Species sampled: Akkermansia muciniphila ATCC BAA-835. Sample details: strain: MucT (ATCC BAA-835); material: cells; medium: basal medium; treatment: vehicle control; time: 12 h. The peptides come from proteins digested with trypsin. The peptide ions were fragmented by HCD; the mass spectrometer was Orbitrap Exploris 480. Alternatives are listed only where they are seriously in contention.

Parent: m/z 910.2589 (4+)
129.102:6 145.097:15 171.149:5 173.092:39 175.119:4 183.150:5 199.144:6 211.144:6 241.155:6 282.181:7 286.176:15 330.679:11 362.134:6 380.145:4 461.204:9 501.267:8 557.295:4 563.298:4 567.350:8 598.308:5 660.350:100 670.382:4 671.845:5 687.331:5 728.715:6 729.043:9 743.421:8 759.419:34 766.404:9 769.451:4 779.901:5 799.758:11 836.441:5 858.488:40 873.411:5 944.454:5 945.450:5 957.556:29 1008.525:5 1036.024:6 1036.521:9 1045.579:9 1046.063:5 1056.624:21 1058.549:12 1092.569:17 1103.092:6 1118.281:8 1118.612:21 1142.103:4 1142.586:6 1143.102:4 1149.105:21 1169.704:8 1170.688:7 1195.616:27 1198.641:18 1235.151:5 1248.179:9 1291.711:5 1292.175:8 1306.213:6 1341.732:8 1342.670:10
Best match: TALPLAPNIHPTC[+71.0371]DLGQVKDAELIVVVVPSVAMR
Estimated probability: 0.30
Lower-ranked matches: nothing close
Neutral mass: 3637.006 Da
Matched peaks: 145.10 a2, 171.15 internal VV-CO, 173.09 b2, 175.12 y1, 183.15 internal LP-CO, 199.14 internal VV, 211.14 internal LP, 282.18 internal ALP, 286.18 b3, 330.68 y6 2+, 563.30 y5, 567.35 b6, 660.35 y6, 759.42 y7, 858.49 y8, 957.56 y9, 1056.62 y10, 1118.28 y31 3+, 1118.61 y31 3+ isotope, 1169.70 y11, 1235.15 b23 2+, 1248.18 y23-H2O 2+